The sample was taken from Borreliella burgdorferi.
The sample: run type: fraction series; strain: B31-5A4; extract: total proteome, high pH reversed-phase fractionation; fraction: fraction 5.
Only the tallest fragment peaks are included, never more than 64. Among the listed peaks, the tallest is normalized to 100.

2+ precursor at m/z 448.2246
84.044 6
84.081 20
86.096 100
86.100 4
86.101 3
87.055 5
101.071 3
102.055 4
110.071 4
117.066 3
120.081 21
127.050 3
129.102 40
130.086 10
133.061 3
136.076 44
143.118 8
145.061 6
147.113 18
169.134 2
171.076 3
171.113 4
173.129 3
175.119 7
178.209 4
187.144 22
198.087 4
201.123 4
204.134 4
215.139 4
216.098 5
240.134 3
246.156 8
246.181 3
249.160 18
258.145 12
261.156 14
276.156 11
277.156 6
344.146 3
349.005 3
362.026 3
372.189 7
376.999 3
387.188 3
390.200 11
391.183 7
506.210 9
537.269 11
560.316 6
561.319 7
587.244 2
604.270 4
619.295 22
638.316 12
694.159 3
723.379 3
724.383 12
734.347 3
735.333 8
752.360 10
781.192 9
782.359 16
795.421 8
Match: IYIN[Deamidated]DEK
Confidence: near certain
Elemental formula: C40H62N8O15
Mass error: +1.3 ppm
Backbone bonds with an ion: 6 of 6
What each peak is: 84.044: imm. E-H2O | 84.081: imm. K-NH3 | 86.096: imm. L/I | 102.055: imm. E | 129.102: y1-H2O | 130.086: y1-NH3 | 136.076: imm. Y | 147.113: y1 | 249.160: a2 | 258.145: y2-H2O | 276.156: y2 | 277.156: b2 | 344.146: int. IN[Deamidated]D | 391.183: y3 | 506.210: y4 | 619.295: y5 | 782.359: y6